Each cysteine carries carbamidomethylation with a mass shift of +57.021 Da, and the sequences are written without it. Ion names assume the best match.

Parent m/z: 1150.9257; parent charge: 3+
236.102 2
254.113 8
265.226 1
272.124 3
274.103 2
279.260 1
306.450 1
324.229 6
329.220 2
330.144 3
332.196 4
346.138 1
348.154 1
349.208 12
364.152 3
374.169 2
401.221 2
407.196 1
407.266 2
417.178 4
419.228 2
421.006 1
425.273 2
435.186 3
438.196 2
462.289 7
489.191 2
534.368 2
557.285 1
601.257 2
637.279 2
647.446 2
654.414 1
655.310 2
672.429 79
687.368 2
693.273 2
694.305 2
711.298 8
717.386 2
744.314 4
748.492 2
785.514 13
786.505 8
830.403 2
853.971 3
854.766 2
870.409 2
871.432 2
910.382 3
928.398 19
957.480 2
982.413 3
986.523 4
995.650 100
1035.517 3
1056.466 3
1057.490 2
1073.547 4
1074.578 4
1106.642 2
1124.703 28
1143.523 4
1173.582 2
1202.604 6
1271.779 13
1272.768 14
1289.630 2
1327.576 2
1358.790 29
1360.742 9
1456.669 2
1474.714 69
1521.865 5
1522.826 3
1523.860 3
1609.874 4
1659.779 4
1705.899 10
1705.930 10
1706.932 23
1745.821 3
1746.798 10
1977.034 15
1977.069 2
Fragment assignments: {"349.208": "y3+", "462.289": "y4+", "672.429": "y6+", "785.514": "y7+", "995.650": "y9+", "1124.703": "y10+", "1271.779": "y11+", "1358.790": "y12+", "1521.865": "y13+", "1705.930": "y15+", "1977.069": "y18+", "332.196": "b3+", "419.228": "b4+", "986.523": "b10+", "1073.547": "b11+", "1474.714": "b16+", "1745.821": "b19+", "654.414": "y6-H2O+", "401.221": "b4-H2O+", "557.285": "b12-NH3++", "254.113": "int SPS-H2O", "272.124": "int SPS", "274.103": "int SAD", "324.229": "int PIL", "329.220": "int LSK", "330.144": "int PSY-H2O", "346.138": "int SFE-H2O", "348.154": "int PSY", "364.152": "int SFE", "374.169": "int FEP", "425.273": "int PLLT", "435.186": "int SPSY", "647.446": "int PILPLL", "711.298": "int PSYSFE"}
Best match: FALSKPSPSASGASADPSSPSYSFEPILPLLTTK - 90%
Elemental formula: C157H244N36O51
Calculated mass: 3449.7606 Da
Intensity explained: 67%
Measured neutral mass: 3449.755 Da

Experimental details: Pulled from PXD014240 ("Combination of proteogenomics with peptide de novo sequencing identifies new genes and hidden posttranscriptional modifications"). The sample under study is from Sordaria macrospora. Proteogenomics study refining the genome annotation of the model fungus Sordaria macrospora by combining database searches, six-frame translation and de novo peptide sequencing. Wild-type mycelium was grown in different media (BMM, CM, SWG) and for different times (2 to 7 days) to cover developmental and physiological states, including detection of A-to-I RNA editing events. The sample: strain: R19027 (wild type); genotype: wild type; genome: PRJNA391581; material: mycelium; time: 7 days; medium: BMM liquid medium; method: trypsin digestion, pH 8. Protein cleavage by trypsin.